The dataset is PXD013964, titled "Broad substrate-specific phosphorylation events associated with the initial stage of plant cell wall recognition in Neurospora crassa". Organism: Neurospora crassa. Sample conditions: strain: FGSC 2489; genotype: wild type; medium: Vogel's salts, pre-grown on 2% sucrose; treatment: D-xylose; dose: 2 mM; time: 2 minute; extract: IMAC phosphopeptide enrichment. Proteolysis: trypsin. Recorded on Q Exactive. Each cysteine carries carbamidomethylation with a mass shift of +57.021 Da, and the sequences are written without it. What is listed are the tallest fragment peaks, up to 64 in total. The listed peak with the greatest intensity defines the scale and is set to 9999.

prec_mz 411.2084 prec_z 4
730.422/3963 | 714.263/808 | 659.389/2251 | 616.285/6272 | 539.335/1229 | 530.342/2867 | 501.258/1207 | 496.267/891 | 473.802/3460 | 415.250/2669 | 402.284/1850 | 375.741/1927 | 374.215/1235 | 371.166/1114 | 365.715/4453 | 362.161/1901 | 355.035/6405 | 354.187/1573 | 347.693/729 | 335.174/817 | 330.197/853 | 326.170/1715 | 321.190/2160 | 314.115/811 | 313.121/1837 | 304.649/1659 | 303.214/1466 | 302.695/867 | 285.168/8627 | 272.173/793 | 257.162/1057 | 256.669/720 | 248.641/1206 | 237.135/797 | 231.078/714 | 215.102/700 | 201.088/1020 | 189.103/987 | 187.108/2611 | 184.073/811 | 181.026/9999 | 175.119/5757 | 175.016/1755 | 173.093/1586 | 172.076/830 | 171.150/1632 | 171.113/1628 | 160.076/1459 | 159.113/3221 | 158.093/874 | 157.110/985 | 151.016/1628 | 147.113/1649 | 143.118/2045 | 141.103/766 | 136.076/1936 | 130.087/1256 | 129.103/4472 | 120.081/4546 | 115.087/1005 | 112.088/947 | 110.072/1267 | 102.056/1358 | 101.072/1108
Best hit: RQS[Phospho]FDVVAEQVKR
ID confidence: 99%
Molecular formula: C67H113N22O24P | Theoretical neutral mass: 1640.8036 Da | Mass error: +0.6 ppm | Explained intensity: 51% | Bonds covered: 9 of 12 | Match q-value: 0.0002 | Protein match: Transmembrane protein UsgS (NCU02360, Q7S4W6) | Observed mass: 1640.804 Da | Stretches of unproven order: R1-Q2, S3-D5
Interpreted peaks: b2+ = 285.168, b5-H3PO4+ = 616.285, y1+ = 175.119, imm F = 120.081, y6++ = 365.715, y6+ = 730.422, y4+ = 530.342, y7++ = 415.250, int DV-CO = 187.108, y5+ = 659.389, y5-H2O++ = 321.190, int VA-CO = 143.118, y3+ = 402.284, int VA = 171.113, int AE-CO = 173.093, b3-H3PO4+ = 354.187, y2+ = 303.214, imm E = 102.056, b4-H3PO4+ = 501.258, imm Q = 101.072, y4-NH3++ = 257.162, int AE = 201.088, y1-H2O+ = 157.110, imm R-NH3 = 112.088, y1-NH3+ = 158.093, y5++ = 330.197, b5+ = 714.263, int DV = 215.102